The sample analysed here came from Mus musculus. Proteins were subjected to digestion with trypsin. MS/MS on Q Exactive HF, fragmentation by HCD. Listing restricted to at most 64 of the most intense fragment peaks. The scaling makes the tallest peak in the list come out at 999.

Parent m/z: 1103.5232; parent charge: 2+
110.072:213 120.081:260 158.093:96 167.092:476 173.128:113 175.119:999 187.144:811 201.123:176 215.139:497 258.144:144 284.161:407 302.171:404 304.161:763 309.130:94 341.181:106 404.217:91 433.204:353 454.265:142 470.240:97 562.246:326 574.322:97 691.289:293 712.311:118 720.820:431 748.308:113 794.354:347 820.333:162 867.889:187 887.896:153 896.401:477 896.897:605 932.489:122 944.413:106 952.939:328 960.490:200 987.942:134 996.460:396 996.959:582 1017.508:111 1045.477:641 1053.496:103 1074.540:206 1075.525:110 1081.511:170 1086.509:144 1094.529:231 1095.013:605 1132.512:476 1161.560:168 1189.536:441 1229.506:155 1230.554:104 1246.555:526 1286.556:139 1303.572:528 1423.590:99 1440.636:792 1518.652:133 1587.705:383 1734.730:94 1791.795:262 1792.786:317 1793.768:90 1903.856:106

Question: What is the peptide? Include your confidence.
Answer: TLSLGFFH(cam)NSPKEEEEER (confidence 90%)

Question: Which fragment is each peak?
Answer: 110.072 immonium H, 120.081 immonium F, 158.093 y1-NH3+, 173.128 int LS-CO, 175.119 y1+, 187.144 a2+, 201.123 int LS, 215.139 b2+, 258.144 int KE, 284.161 b3-H2O+, 302.171 b3+, 304.161 y2+, 309.130 int H(cam)N, 433.204 y3+, 454.265 b5-H2O+, 562.246 y4+, 691.289 y5+, 712.311 y11-NH3++, 720.820 y11++, 794.354 y12++, 820.333 y6+, 867.889 y13++, 896.401 y14++, 896.897 y14++ isotope, 952.939 y15++, 960.490 b8+, 987.942 y16-NH3++, 996.460 y16++, 996.959 y16++ isotope, 1045.477 y8+, 1074.540 b9+, 1095.013 p-NH3++, 1132.512 y9+, 1161.560 b10+, 1246.555 y10+, 1440.636 y11+, 1587.705 y12+, 1791.795 y14+, 1792.786 y14+ isotope

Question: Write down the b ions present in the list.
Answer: b2, b3, b8, b9 and b10.

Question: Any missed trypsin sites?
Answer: 1 missed: after K12.

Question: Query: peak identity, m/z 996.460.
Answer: The peak at m/z 996.460 is y16++: the last 16 residues (SLGFFHNSPKEEEEER), charge 2+.

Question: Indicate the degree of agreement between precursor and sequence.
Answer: The error is -0.9 ppm relative to the theoretical m/z of 1103.5242.